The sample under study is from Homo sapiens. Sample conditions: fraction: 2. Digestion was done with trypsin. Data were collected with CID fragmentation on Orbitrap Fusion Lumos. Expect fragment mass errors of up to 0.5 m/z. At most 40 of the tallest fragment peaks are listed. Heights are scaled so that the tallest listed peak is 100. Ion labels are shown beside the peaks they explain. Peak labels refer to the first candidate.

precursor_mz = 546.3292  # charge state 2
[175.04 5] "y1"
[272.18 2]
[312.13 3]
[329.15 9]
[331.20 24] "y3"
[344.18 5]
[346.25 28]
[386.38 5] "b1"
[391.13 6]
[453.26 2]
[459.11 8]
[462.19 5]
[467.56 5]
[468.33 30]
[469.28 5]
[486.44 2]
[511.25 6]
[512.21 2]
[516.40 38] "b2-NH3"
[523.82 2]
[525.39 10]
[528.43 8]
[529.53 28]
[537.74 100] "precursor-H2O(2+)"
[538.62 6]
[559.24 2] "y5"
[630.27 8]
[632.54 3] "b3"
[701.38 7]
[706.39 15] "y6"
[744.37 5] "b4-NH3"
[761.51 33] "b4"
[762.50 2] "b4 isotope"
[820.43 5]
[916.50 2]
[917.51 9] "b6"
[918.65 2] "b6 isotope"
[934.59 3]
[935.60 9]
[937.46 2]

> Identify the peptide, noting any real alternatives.
#1 (+229.16)-RFVEVGR (good, 95%)

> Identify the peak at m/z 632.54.
m/z 632.54 is due to b3, that is, the first 3 residues (RFV), charge 1+.

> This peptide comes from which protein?
Large ribosomal subunit protein eL14 (RPL14, P50914), residues 5 to 11.

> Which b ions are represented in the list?
b1, b3, b4 and b6.